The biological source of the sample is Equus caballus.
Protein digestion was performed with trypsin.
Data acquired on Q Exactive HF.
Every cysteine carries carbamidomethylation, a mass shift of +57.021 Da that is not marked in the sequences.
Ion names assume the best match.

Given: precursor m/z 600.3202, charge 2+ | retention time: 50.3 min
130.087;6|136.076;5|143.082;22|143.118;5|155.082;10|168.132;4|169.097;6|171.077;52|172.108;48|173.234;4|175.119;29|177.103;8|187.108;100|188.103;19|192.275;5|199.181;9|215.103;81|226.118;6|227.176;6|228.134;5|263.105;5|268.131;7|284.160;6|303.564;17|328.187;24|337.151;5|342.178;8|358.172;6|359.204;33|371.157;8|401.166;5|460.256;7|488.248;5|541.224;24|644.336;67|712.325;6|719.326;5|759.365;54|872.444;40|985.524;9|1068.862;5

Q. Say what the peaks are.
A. {"a2": 187.108, "b2": 215.103, "y6": 644.336, "y7": 759.365, "y8": 872.444, "y3": 359.204, "y1": 175.119, "b3": 328.187, "int. LL-CO": 199.181, "y9": 985.524, "y3-NH3": 342.178, "int. LL": 227.176, "y4": 488.248, "int. N[Deamidated]GVQ[Deamidated]": 401.166}

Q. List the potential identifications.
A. DVLLN[Deamidated]GVQ[Deamidated]PSR
Match confidence: confident, 99%

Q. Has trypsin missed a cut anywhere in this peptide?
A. None were missed.

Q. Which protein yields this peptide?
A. Complement C3 (C3, A0A9L0RG95), residues 378 to 388.

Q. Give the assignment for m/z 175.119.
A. What appears at m/z 175.119 is y1, namely the last residue (R), charge 1+.